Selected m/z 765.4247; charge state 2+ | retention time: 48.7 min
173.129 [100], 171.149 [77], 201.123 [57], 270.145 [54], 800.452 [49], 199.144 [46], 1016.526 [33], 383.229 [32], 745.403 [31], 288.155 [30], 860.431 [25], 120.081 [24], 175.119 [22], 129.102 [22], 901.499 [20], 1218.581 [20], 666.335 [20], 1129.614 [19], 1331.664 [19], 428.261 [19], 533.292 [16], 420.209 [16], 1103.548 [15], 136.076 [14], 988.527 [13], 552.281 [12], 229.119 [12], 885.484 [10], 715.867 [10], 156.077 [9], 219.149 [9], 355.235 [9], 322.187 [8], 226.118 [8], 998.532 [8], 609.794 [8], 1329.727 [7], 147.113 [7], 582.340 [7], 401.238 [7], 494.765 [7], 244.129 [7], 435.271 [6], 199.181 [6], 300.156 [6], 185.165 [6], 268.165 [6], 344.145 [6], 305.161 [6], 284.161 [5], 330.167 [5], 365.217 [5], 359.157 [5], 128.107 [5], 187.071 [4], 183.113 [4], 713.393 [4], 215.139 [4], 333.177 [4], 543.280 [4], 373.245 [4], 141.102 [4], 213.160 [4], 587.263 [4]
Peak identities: 147.113 -> y1 | 333.177 -> y3 | 420.209 -> y4 | 533.292 -> y5 | 800.452 -> y8 | 901.499 -> y9 | 1016.526 -> y10 | 1129.614 -> y11 | 1329.727 -> y13 | 201.123 -> b2 | 288.155 -> b3 | 401.238 -> b4 | 129.102 -> y1-H2O | 713.393 -> y14-NH3++ | 183.113 -> b2-H2O | 270.145 -> b3-H2O | 383.229 -> b4-H2O | 173.129 -> a2 | 373.245 -> a4 | 187.071 -> internal-GE | 229.119 -> internal-ID | 268.165 -> internal-PGI | 330.167 -> internal-IDT
Assignment: SISIIDTPGILSGEK - secure
Molecular formula: C67H116N16O24
Calculated mass: 1528.8348 Da
Precursor mass error: +0.0 ppm
Explained intensity: 49%
Source protein: EH domain-containing protein 1 (Ehd1, Q9WVK4)
Position in protein: 148-162
Organism: Mus musculus
Measured neutral mass: 1528.835 Da
Order not shown by the fragments: S1-I2, P8-I10, G13-E14

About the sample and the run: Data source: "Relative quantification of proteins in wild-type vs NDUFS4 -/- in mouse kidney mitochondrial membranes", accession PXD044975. Biological source: Mus musculus. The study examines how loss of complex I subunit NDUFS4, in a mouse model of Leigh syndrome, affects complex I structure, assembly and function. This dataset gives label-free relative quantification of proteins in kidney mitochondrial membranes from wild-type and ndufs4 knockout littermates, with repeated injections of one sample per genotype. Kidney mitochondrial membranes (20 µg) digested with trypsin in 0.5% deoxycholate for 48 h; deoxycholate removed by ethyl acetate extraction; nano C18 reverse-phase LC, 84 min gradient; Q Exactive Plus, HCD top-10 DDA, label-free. Conditions of this sample: material: kidney mitochondrial membranes; genotype: Ndufs4 knockout (-/-); health: Leigh syndrome model; time: age 4-5 weeks. Protease: trypsin. Fragment ions were generated by HCD.